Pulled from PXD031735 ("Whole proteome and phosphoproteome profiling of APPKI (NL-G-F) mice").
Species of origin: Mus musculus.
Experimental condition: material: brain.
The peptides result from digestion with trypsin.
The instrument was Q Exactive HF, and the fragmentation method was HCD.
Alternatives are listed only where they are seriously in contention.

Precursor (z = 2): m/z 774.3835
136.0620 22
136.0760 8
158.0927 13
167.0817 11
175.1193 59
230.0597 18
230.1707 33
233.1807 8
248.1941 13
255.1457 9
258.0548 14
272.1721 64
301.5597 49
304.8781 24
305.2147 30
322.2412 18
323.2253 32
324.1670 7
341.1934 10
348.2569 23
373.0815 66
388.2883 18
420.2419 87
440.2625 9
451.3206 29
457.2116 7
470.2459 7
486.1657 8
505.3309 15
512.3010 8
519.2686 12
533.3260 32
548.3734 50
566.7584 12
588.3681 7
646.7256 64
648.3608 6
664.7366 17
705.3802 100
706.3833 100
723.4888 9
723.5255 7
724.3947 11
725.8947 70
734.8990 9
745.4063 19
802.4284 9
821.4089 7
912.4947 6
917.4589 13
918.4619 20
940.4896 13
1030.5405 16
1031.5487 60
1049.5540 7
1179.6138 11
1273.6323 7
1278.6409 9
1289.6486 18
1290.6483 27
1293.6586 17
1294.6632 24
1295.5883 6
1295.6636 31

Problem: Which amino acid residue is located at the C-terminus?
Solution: Arginine, R.

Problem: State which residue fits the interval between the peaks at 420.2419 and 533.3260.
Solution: The gap comes to 113.0841. The residue that fits is leucine or isoleucine (L/I), residue mass 113.0841.

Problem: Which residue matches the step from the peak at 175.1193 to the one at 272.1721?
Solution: A difference of 97.0528 is observed; it matches proline (P), residue mass 97.0528.

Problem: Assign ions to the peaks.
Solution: 158.0927 y1-NH3 | 175.1193 y1 | 255.1457 y2-NH3 | 272.1721 y2 | 305.2147 tag ion | 341.1934 y3-H3PO4 | 420.2419 b1 | 440.2625 y4-H3PO4 | 470.2459 b6 2+ | 505.3309 a2 | 533.3260 b2 | 648.3608 y6-H3PO4 | 705.3802 y7-H3PO4 | 745.4063 b4 | 802.4284 b5 | 917.4589 y9-H3PO4 | 1030.5405 y10-H3PO4

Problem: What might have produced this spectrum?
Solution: {"(+304.21)-DLPDGHAVS(+79.97)PR": "99%"}

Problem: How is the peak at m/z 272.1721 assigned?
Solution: You are looking at y2 at m/z 272.1721, which corresponds to the last 2 residues (PR), charge 1+.